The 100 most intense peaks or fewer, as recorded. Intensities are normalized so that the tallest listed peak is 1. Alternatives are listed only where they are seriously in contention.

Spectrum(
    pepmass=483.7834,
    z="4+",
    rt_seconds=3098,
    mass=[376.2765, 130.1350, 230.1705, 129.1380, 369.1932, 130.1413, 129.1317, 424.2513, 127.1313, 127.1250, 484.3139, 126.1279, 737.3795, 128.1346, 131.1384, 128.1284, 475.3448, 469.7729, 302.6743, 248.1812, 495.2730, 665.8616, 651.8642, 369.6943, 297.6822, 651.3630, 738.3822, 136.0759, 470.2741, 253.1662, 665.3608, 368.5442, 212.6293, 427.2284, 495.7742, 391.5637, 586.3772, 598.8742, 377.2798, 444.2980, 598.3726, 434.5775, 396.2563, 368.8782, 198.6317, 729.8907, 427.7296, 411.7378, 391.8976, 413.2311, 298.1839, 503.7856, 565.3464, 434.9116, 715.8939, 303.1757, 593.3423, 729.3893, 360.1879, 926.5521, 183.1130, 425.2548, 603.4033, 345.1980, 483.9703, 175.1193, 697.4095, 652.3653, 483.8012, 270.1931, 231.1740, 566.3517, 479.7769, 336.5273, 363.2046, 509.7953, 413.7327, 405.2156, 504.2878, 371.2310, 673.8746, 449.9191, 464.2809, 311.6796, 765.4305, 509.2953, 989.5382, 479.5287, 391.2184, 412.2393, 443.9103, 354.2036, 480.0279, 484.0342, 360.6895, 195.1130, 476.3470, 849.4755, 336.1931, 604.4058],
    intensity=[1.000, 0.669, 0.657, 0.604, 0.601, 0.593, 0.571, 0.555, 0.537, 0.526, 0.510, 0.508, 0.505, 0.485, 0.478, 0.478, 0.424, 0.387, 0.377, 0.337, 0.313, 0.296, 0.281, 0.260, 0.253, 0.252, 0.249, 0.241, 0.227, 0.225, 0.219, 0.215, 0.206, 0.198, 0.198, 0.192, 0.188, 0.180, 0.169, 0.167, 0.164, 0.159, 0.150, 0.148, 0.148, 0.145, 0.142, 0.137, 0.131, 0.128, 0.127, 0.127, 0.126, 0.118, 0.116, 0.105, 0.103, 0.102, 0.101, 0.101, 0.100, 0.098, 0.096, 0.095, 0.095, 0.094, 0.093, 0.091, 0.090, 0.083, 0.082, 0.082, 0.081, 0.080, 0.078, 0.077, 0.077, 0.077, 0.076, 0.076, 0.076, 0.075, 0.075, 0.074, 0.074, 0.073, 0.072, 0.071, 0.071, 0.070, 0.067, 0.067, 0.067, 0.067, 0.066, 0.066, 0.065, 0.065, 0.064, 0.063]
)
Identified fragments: 376.2765 y1, 475.3448 y2, 603.4033 y3, 926.5521 y6, 598.3726 y8(2+), 424.2513 b1, 212.6293 b1(2+), 311.6796 b3(2+), 737.3795 b4, 369.1932 b4(2+), 503.7856 b6(2+), 336.1931 b6(3+), 368.5442 b7(3+), 665.3608 b9(2+), 443.9103 b9(3+), 729.3893 b10(2+), 586.3772 y3-NH3, 697.4095 y10-H2O(2+), 302.6743 b3-H2O(2+), 360.1879 b4-H2O(2+), 989.5382 b6-NH3, 495.2730 b6-NH3(2+), 396.2563 a1, 479.5287 p-NH3(4+), 195.1130 internal PP, 270.1931 internal IR, 230.1705 intact tag, 126.1279 reporter, 127.1250 reporter, 127.1313 reporter, 128.1284 reporter, 128.1346 reporter, 129.1317 reporter, 129.1380 reporter, 130.1350 reporter, 130.1413 reporter, 131.1384 reporter, 231.1740 intact tag+i, 303.1757 b3-H2O(2+)+i, 336.5273 b6(3+)+i, 360.6895 b4-H2O(2+)+i, 368.8782 b7(3+)+i, 369.6943 b4(2+)+i, 377.2798 y1+i, 425.2548 b1+i, 476.3470 y2+i, 479.7769 p-NH3(4+)+i, 480.0279 p-NH3(4+)+2i, 495.7742 b6-NH3(2+)+i, 504.2878 b6(2+)+i, 598.8742 y8(2+)+i, 604.4058 y3+i, 665.8616 b9(2+)+i, 729.8907 b10(2+)+i, 738.3822 b4+i
Shortlist: {"(+229.16)-H(+57.02)PTDIRPPEQVK(+229.16)": "more likely than not"}
Observed mass: 1931.104 Da

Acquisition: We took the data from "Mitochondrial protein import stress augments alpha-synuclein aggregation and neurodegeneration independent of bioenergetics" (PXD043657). Sample: Mus musculus. Recorded for this sample: material: spinal cord, Triton X-100 insoluble fraction; extract: 0.5% Triton X-100 insoluble fraction. enzyme=trypsin. The mass spectrometer was Orbitrap Fusion Lumos.